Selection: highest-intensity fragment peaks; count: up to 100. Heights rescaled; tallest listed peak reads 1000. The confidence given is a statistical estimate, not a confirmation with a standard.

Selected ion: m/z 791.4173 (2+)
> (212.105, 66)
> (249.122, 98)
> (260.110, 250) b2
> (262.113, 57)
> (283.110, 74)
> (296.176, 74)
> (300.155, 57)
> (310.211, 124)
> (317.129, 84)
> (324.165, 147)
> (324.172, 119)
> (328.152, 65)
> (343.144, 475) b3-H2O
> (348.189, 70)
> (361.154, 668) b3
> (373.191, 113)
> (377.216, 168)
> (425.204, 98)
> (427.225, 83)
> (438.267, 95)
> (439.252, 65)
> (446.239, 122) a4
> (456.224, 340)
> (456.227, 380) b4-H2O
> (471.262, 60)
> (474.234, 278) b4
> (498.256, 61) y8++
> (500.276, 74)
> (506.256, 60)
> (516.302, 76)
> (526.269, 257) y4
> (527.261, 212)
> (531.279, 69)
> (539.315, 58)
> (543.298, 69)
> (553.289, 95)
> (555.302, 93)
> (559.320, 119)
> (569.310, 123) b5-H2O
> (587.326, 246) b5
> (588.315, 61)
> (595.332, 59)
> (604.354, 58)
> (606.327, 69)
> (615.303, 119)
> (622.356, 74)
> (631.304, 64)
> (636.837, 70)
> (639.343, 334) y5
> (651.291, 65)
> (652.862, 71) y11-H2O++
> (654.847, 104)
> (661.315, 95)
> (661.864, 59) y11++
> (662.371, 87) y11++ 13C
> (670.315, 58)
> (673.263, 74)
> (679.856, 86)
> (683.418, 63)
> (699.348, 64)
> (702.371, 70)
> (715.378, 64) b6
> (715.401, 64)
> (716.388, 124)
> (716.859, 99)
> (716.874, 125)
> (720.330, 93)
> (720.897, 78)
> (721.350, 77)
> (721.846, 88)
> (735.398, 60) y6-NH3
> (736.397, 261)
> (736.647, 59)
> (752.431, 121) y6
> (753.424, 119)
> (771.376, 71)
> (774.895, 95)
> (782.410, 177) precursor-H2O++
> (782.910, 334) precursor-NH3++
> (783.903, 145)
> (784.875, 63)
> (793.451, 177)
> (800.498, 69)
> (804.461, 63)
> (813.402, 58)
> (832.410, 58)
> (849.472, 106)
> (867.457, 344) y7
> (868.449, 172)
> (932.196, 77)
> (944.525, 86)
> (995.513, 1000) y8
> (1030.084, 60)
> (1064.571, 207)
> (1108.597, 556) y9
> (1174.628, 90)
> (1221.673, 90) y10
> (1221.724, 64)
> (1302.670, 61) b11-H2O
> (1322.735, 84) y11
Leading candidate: MQTLIQDLLTYSR 99%
Calculated monoisotopic mass: 1580.8232 Da; Mass error: -2.0 ppm; Bond coverage: 8 of 12; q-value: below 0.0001

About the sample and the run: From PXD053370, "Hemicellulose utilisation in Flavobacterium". The sample material stems from Flavobacterium sp. F52. Sample details: strain: DSM2064 (UW101); material: whole cells; medium: minimal A medium with glucose. For digestion, trypsin was used. The measurements were made on Orbitrap Fusion.